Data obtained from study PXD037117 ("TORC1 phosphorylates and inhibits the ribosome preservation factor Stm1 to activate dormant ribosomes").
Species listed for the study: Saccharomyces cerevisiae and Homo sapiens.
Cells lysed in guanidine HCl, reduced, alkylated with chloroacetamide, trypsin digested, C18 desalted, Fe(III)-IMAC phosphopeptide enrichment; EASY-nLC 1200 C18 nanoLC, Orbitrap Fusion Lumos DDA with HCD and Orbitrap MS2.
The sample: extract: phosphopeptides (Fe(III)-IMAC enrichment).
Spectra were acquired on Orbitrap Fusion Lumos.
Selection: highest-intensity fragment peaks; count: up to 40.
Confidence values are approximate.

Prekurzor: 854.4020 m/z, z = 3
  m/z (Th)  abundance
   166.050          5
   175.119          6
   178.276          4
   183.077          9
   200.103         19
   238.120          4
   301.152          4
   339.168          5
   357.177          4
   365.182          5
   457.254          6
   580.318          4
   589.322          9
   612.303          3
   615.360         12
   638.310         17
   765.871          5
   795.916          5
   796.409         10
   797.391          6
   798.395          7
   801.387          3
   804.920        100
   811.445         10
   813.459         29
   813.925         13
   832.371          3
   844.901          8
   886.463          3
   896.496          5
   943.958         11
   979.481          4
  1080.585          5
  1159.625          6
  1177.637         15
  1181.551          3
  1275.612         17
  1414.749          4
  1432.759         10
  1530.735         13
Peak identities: y1 +R 175.119 | y6 615.360 | y8 +PT 813.459 | y12 1275.612 | y12++ 638.310 | y15 +PSA 1530.735 | y15++ 765.871 | y16++ +A 801.387 | y17++ +S 844.901 | y19++ +PT 943.958 | y20++ +A 979.481 | y24++ 1181.551 | b2 +AQ 200.103 | b3 +T 301.152 | y9-H3PO4 896.496 | y11-H3PO4 1080.585 | y12-H3PO4 1177.637 | y12-H3PO4++ 589.322 | y15-H3PO4 1432.759 | y17-H3PO4++ 795.916 | b2-NH3 183.077 | int APTS 357.177
Proposed sequence: AQTSTDAPTSAPSAPPST[+79.9663]PTPSAGKR
Assignment confidence: 0.90
Alternative assignments: AQTSTDAPTSAPSAPPS[+79.9663]TPTPSAGKR, probability 0.05
PTMs: phosphorylation on T18
Chemical formula: C103H170N31O43P
Mass error: +1.4 ppm
Cleavages seen: 11 of 25